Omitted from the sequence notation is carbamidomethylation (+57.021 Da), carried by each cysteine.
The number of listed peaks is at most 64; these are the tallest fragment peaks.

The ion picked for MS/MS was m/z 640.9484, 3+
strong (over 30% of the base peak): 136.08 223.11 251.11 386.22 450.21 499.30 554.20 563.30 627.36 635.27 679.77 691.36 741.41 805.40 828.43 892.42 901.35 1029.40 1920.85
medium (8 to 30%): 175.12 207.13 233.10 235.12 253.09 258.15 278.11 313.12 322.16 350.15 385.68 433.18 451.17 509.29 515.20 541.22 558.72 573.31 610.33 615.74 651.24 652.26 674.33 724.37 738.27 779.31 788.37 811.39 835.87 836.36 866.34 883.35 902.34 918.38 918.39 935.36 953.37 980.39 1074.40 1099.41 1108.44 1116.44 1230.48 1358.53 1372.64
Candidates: {"YSPHDWDQSNQLQM(+15.99)R": "99%"}
PTMs: oxidation on M14 | Error: +0.7 ppm | Matched intensity: 65% | Cleavages seen: 9 of 14 | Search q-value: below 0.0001 | Measured neutral mass: 1919.823 Da
What each peak is: 175.12 is y1; 322.16 is y2; 450.21 is y3; 563.30 is y4; 691.36 is y5; 805.40 is y6; 892.42 is y7; 835.87 is y13++; 251.11 is b2; 901.35 is b7; 451.17 is b7++; 1029.40 is b8; 515.20 is b8++; 1116.44 is b9; 558.72 is b9++; 1230.48 is b10; 615.74 is b10++; 1358.53 is b11; 679.77 is b11++; 258.15 is y2-CH4SO; 386.22 is y3-CH4SO; 433.18 is y3-NH3; 674.33 is y5-NH3; 788.37 is y6-NH3; 828.43 is y7-CH4SO; 883.35 is b7-H2O; 1099.41 is b9-NH3; 223.11 is a2; 635.27 is prec-NH3+++; 235.12 is PH internal; 253.09 is HD internal; 554.20 is HDWD internal; 779.31 is PHDWDQ internal; 136.08 is immonium Y

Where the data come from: The analysed material came from Sus scrofa domesticus. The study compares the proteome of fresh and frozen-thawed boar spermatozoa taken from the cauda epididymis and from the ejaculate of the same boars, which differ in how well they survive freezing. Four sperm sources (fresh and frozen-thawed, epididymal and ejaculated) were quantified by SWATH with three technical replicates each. Recorded for this sample: material: spermatozoa. The proteins underwent trypsin digestion. Instrument of acquisition: TripleTOF 5600.